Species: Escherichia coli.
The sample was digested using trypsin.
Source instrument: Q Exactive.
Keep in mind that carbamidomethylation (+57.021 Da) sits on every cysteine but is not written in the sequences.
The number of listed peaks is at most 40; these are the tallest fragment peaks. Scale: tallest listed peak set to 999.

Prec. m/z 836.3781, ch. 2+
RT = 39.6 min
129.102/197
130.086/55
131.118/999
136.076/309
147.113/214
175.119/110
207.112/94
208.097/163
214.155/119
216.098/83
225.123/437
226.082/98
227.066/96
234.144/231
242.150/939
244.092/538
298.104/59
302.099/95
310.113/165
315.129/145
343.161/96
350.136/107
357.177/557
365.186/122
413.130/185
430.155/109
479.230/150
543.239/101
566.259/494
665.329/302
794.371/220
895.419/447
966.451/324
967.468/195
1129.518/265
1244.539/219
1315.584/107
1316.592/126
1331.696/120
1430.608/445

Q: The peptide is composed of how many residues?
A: Its length is 15 residues.

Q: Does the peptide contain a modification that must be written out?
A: No reportable modification.

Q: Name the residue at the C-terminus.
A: Lysine (K).

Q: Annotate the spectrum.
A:
ion	m/z
b2	242.150
b3	357.177
int(QD)	244.092
y5	566.259
y8	895.419
y13	1430.608
b2-NH3	225.123
y9	966.451
Y immonium	136.076
y6	665.329
y10	1129.518
y2	234.144
y7	794.371
y11	1244.539
y1	147.113
y1-H2O	129.102
y4	479.230
int(QDA)	315.129
y12 isotope	1316.592
y3	365.186
a2	214.155
int(QDAD)	430.155
int(ADY)	350.136
y12	1315.584
b5	543.239
int(DAD)	302.099
int(QD-CO)	216.098
y1-NH3	130.086

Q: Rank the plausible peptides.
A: IQDADYATEVSNMSK [99%]

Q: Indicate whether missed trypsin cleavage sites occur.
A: The peptide contains none.

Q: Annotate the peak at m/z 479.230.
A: m/z 479.230 is assigned as y4, that is, the last 4 residues (NMSK), charge 1+.